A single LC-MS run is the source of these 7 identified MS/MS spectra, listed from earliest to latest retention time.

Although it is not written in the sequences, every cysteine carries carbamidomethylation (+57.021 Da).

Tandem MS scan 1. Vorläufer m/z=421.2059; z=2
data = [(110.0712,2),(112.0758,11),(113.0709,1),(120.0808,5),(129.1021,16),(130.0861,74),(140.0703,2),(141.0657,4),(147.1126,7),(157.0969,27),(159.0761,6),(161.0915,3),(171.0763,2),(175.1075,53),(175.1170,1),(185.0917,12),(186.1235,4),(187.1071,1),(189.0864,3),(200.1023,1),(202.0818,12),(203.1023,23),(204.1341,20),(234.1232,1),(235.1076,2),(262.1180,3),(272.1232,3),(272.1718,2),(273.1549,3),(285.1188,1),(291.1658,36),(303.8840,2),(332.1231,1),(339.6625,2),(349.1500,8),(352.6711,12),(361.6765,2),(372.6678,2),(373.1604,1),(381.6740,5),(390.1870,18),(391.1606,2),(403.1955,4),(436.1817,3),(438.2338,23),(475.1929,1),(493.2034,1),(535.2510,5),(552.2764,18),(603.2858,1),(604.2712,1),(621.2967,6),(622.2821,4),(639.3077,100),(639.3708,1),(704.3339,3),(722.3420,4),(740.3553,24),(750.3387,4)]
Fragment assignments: 147.1126 -> y1 +K, 204.1341 -> y2 +G, 291.1658 -> y3 +S, 438.2338 -> y4 +F, 552.2764 -> y5 +N, 639.3077 -> y6 +S, 740.3553 -> y7 +T, 203.1023 -> b2 +TT, 129.1021 -> y1-H2O, 130.0861 -> y1-NH3, 186.1235 -> y2-H2O, 187.1071 -> y2-NH3, 273.1549 -> y3-H2O, 535.2510 -> y5-NH3, 621.2967 -> y6-H2O, 622.2821 -> y6-NH3, 722.3420 -> y7-H2O, 361.6765 -> y7-H2O(2+), 185.0917 -> b2-H2O, 272.1232 -> b3-H2O, 175.1075 -> a2, 161.0915 -> int(TS-CO), 171.0763 -> int(TS-H2O), 189.0864 -> int(TS), 202.0818 -> int(SN), 234.1232 -> int(NF-CO), 235.1076 -> int(FS), 262.1180 -> int(NF), 349.1500 -> int(SNF), 436.1817 -> int(SNFS), 120.0808 -> F immonium
Best hit: TTSNFSGK
Assignment confidence: near certain, 99%

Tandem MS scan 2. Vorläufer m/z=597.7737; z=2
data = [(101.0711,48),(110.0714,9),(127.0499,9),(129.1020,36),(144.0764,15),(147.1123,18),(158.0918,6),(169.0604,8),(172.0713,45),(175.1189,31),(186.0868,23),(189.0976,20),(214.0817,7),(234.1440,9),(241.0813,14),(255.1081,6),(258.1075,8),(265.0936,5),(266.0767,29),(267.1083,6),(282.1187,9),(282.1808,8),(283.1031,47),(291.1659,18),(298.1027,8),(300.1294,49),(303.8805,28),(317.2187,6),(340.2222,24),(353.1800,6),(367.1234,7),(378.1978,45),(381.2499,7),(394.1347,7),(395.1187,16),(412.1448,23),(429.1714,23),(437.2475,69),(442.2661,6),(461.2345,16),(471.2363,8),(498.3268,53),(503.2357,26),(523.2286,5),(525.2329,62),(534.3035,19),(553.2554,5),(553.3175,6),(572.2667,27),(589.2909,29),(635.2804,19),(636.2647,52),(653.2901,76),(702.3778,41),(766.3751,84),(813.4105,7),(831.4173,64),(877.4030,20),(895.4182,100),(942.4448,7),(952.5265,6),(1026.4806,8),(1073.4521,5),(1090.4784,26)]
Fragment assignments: 147.1123 -> y1 +K, 234.1440 -> y2 +S, 291.1659 -> y3 +G, 378.1978 -> y4 +S, 525.2329 -> y5 +M[Oxidation], 653.2901 -> y6 +Q, 766.3751 -> y7 +I, 895.4182 -> y8 +E, 172.0713 -> b2 +NG, 300.1294 -> b3 +Q, 429.1714 -> b4 +E, 129.1020 -> y1-H2O, 461.2345 -> y5-CH4SO, 589.2909 -> y6-CH4SO, 635.2804 -> y6-H2O, 636.2647 -> y6-NH3, 702.3778 -> y7-CH4SO, 831.4173 -> y8-CH4SO, 877.4030 -> y8-H2O, 503.2357 -> y9-H2O(2+), 282.1187 -> b3-H2O, 283.1031 -> b3-NH3, 412.1448 -> b4-NH3, 144.0764 -> a2, 158.0918 -> int(GQ-CO), 186.0868 -> int(GQ), 258.1075 -> int(QE), 101.0711 -> Q immonium
Best hit: NGQEIQM[Oxidation]SGSK
Assignment confidence: near certain, 99%

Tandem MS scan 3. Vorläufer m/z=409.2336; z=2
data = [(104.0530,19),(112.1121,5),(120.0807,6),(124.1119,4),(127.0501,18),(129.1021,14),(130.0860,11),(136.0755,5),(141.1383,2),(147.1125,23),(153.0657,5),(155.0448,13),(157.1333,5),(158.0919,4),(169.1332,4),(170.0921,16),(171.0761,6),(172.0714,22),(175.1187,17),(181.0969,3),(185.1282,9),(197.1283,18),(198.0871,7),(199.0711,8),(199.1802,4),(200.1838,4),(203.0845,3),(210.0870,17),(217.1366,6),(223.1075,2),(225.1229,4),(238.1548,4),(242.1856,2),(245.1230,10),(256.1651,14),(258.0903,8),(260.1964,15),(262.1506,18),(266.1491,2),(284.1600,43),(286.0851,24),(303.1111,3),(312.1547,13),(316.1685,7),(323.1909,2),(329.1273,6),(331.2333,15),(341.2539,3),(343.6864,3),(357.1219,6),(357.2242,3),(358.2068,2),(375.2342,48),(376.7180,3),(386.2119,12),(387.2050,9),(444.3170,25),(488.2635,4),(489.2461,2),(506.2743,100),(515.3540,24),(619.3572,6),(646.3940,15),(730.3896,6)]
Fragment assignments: 147.1125 -> y1 +K, 260.1964 -> y2 +I, 331.2333 -> y3 +A, 444.3170 -> y4 +L, 515.3540 -> y5 +A, 646.3940 -> y6 +M, 172.0714 -> b2 +GN, 303.1111 -> b3 +M, 129.1021 -> y1-H2O, 130.0860 -> y1-NH3, 242.1856 -> y2-H2O, 155.0448 -> b2-NH3, 286.0851 -> b3-NH3, 357.1219 -> b4-NH3, 256.1651 -> int(ALA), 316.1685 -> int(MAL), 387.2050 -> int(MALA), 104.0530 -> M immonium
Best hit: GNMALAIK
Assignment confidence: near certain, 99%

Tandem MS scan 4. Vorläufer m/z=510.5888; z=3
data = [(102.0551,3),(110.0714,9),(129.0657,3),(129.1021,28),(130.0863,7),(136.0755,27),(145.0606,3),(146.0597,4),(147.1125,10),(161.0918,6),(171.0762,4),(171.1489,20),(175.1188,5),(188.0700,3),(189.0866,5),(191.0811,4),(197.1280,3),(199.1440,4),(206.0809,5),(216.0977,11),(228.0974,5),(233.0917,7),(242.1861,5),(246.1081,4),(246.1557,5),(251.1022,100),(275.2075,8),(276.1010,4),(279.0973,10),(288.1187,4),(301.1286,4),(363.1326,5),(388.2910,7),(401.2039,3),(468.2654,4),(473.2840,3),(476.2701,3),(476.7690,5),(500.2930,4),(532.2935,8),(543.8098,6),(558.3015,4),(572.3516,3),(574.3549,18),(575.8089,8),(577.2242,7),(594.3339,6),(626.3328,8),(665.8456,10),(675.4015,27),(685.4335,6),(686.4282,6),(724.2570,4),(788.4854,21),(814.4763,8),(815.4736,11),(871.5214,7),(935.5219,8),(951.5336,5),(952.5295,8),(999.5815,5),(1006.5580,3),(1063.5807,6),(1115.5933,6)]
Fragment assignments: 147.1125 -> y1 +K, 275.2075 -> y2 +K, 388.2910 -> y3 +L, 574.3549 -> y5 +GE, 675.4015 -> y6 +T, 788.4854 -> y7 +L, 935.5219 -> y8 +M[Oxidation], 468.2654 -> y8(2+), 1006.5580 -> y9 +A, 1063.5807 -> y10 +G, 532.2935 -> y10(2+), 575.8089 -> y11(2+) +S, 626.3328 -> y12(2+) +T, 279.0973 -> b2 +DY, 129.1021 -> y1-H2O, 130.0863 -> y1-NH3, 871.5214 -> y8-CH4SO, 999.5815 -> y10-CH4SO, 500.2930 -> y10-CH4SO(2+), 543.8098 -> y11-CH4SO(2+), 594.3339 -> y12-CH4SO(2+), 577.2242 -> b6-H2O, 724.2570 -> b7-H2O, 251.1022 -> a2, 129.0657 -> int(GA), 145.0606 -> int(SG), 161.0918 -> int(TS-CO), 171.0762 -> int(TS-H2O), 189.0866 -> int(TS), 216.0977 -> int(SGA), 228.0974 -> int(TSG-H2O), 242.1861 -> int(LK), 246.1081 -> int(TSG), 276.1010 -> int(GAM[Oxidation]), 288.1187 -> int(TGE), 363.1326 -> int(SGAM[Oxidation]), 401.2039 -> int(LTGE), 102.0551 -> E immonium, 136.0755 -> Y immonium
Best hit: DYTSGAM[Oxidation]LTGELKK
Assignment confidence: near certain, 99%
Looks chimeric with: VVSQYHELVVQAR (3+), giving 175.1188 -> y1, 199.1440 -> b2, 246.1557 -> y2, 473.2840 -> y4, 572.3516 -> y5, 685.4335 -> y6, 814.4763 -> y7, 951.5336 -> y8

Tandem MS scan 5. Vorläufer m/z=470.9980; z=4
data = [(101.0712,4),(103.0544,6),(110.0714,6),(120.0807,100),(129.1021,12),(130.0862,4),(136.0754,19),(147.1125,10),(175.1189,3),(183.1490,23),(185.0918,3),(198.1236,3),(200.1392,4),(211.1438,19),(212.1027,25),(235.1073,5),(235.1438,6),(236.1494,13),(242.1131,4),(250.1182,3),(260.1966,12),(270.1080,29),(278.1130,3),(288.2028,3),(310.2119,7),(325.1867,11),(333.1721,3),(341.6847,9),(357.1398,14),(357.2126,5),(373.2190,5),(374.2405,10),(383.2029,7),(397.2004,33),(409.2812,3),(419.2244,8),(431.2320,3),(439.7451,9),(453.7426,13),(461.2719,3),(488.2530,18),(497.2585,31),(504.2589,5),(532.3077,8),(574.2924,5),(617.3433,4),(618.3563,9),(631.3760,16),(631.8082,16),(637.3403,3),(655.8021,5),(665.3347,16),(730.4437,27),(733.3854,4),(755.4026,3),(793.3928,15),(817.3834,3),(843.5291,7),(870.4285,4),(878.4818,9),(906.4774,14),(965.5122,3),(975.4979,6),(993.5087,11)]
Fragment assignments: 147.1125 -> y1 +K, 260.1966 -> y2 +L, 374.2405 -> y3 +N, 236.1494 -> y4(2+) +P, 618.3563 -> y5 +F, 733.3854 -> y6 +D, 665.3347 -> b5, 333.1721 -> b5(2+), 793.3928 -> b6 +Q, 397.2004 -> b6(2+), 906.4774 -> b7 +I, 453.7426 -> b7(2+), 993.5087 -> b8 +S, 497.2585 -> b8(2+), 574.2924 -> b10(2+) +PG, 383.2029 -> b10(3+), 631.8082 -> b11(2+) +D, 129.1021 -> y1-H2O, 130.0862 -> y1-NH3, 357.2126 -> y3-NH3, 870.4285 -> y8-NH3, 975.4979 -> b8-H2O, 488.2530 -> b8-H2O(2+), 637.3403 -> a5, 878.4818 -> a7, 965.5122 -> a8, 185.0918 -> int(SP), 212.1027 -> int(PN), 242.1131 -> int(SPG), 270.1080 -> int(PGD), 325.1867 -> int(PNL), 357.1398 -> int(SPGD), 101.0712 -> Q immonium, 110.0714 -> H immonium, 120.0807 -> F immonium
Best hit: IEREHQISPGDFPNLK at M+1
Assignment confidence: very likely, 90%

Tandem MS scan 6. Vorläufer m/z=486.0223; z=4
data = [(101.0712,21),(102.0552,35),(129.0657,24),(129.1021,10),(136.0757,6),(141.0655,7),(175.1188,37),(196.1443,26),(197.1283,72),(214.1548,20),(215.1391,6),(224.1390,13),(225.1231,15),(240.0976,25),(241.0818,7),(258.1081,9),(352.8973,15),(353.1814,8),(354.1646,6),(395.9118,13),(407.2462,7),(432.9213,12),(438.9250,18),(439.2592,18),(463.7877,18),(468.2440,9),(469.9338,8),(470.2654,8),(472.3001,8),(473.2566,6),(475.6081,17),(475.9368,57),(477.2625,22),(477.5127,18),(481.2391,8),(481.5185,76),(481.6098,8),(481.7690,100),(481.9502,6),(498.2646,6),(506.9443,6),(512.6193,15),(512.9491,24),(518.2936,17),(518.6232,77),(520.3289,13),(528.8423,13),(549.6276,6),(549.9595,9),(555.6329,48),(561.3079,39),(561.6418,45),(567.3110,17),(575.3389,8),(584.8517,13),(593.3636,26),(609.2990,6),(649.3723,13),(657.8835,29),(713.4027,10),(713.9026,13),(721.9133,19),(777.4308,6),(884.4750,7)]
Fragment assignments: 175.1188 -> y1 +R, 575.3389 -> y4 +PFR, 472.3001 -> y7(2+) +LRV, 528.8423 -> y8(2+) +I, 352.8973 -> y8(3+), 593.3636 -> y9(2+) +E, 395.9118 -> y9(3+), 657.8835 -> y10(2+) +E, 438.9250 -> y10(3+), 721.9133 -> y11(2+) +Q, 481.6098 -> y11(3+), 567.3110 -> y13(3+) +EQ, 407.2462 -> y6-NH3(2+), 463.7877 -> y7-NH3(2+), 520.3289 -> y8-NH3(2+), 584.8517 -> y9-NH3(2+), 649.3723 -> y10-NH3(2+), 713.4027 -> y11-NH3(2+), 777.4308 -> y12-NH3(2+), 224.1390 -> b2-H2O, 225.1231 -> b2-NH3, 353.1814 -> b3-H2O, 354.1646 -> b3-NH3, 481.2391 -> b4-H2O, 609.2990 -> b5-H2O, 101.0712 -> a1, 214.1548 -> a2, 481.5185 -> precursor-H2O(4+), 481.7690 -> precursor-NH3(4+), 197.1283 -> int(VP), 240.0976 -> int(EQ-H2O), 258.1081 -> int(EQ), 102.0552 -> E immonium, 439.2592 -> y10(3+) M+1, 713.9026 -> y11-NH3(2+) M+1
Best hit: QLEQQEEILRVPFRR
Assignment confidence: near certain, 99%

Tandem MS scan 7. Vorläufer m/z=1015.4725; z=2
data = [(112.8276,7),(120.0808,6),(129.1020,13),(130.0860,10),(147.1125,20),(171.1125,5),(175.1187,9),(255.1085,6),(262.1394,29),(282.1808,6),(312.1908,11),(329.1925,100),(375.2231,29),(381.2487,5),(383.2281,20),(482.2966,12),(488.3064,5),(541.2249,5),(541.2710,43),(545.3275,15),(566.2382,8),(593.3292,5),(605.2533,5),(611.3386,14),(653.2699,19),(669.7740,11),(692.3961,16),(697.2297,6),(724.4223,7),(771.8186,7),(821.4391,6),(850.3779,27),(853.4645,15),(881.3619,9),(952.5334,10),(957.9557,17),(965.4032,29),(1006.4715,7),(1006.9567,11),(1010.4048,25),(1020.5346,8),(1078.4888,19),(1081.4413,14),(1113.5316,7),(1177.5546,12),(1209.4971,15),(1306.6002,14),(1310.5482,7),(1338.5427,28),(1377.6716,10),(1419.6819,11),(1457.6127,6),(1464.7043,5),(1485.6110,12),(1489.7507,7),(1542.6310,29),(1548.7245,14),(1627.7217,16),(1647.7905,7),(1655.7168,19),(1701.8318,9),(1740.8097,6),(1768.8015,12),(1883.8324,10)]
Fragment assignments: 147.1125 -> y1 +K, 262.1394 -> y2 +D, 375.2231 -> y3 +L, 488.3064 -> y4 +I, 545.3275 -> y5 +G, 692.3961 -> y6 +F, 821.4391 -> y7 +E, 1020.5346 -> y9 +AQ, 1377.6716 -> y12 +PME, 1464.7043 -> y13 +S, 957.9557 -> y16(2+) +RYM, 566.2382 -> b4, 653.2699 -> b5 +S, 881.3619 -> b7 +PM, 1010.4048 -> b8 +E, 1081.4413 -> b9 +A, 541.2249 -> b9(2+), 1209.4971 -> b10 +Q, 605.2533 -> b10(2+), 1338.5427 -> b11 +E, 669.7740 -> b11(2+), 1485.6110 -> b12 +F, 1542.6310 -> b13 +G, 771.8186 -> b13(2+), 1655.7168 -> b14 +I, 1768.8015 -> b15 +L, 1883.8324 -> b16 +D, 129.1020 -> y1-H2O, 130.0860 -> y1-NH3, 255.1085 -> b2-NH3, 1310.5482 -> a11, 1457.6127 -> a12, 1627.7217 -> a14, 1740.8097 -> a15, 1006.4715 -> precursor-H2O(2+), 1006.9567 -> precursor-NH3(2+), 171.1125 -> int(GI), 120.0808 -> F immonium
Best hit: DRYMSPMEAQEFGILDK
Assignment confidence: near certain, 99%

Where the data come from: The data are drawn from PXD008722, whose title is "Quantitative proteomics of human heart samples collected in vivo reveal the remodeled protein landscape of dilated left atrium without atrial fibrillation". Sample origin: Homo sapiens. Sample details: material: right atrium biopsy; clinical group: mitral valve regurgitation; fraction: 11. Digest: trypsin. Fragmentation by HCD; spectra measured on Q Exactive.